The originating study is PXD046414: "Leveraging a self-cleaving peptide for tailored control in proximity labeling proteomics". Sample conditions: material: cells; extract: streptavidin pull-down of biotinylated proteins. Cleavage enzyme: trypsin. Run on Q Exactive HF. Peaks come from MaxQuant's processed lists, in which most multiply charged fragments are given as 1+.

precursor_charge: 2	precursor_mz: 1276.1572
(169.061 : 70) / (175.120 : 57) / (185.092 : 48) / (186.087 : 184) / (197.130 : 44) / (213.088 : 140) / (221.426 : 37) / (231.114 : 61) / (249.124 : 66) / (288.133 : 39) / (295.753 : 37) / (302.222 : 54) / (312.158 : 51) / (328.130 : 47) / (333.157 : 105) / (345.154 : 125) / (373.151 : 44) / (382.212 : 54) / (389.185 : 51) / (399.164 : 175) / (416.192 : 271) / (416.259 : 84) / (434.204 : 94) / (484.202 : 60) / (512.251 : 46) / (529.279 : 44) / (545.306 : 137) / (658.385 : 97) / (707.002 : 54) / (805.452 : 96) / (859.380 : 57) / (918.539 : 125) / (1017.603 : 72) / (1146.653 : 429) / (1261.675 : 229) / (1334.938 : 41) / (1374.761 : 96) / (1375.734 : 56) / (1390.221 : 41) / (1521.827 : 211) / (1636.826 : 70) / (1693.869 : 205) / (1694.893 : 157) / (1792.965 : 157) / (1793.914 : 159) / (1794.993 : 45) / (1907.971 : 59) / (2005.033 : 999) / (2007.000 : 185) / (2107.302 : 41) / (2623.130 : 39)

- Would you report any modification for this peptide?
  No.

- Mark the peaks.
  {"y1 +R": 175.12, "y3 +LQ": 416.26, "y4 +E": 545.31, "y5 +I": 658.39, "y6 +F": 805.45, "y7 +L": 918.54, "y8 +V": 1017.60, "y9 +E": 1146.65, "y10 +D": 1261.68, "y11 +L": 1374.76, "y12 +F": 1521.83, "y13 +D": 1636.83, "y14 +G": 1693.87, "y15 +V": 1792.97, "y16 +D": 1907.97, "y17 +P": 2005.03, "b2 +AN": 186.09, "b3 +F": 333.16, "b4 +T": 434.20, "b18": 2007.00, "b2-NH3": 169.06, "b4-H2O": 416.19, "b5-H2O": 529.28, "int PD-CO": 185.09, "int PD": 213.09, "int FT-H2O": 231.11, "int FT": 249.12, "int PDV": 312.16, "int PDVGD": 484.20}

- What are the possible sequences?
  ANFTLPDVGDFLDEVLFIELQR
Confidence: near certain, 99%

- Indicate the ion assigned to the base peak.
  Peak m/z 2005.033 -> y17: the last 17 residues (PDVGDFLDEVLFIELQR), charge 1+.

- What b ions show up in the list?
  b2, b3, b4 and b18.

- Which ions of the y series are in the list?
  y1, y3, y4, y5, y6, y7, y8, y9, y10, y11, y12, y13, y14, y15, y16 and y17.

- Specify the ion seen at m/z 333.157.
  For m/z 333.157, the assignment is b3: the first 3 residues (ANF), charge 1+.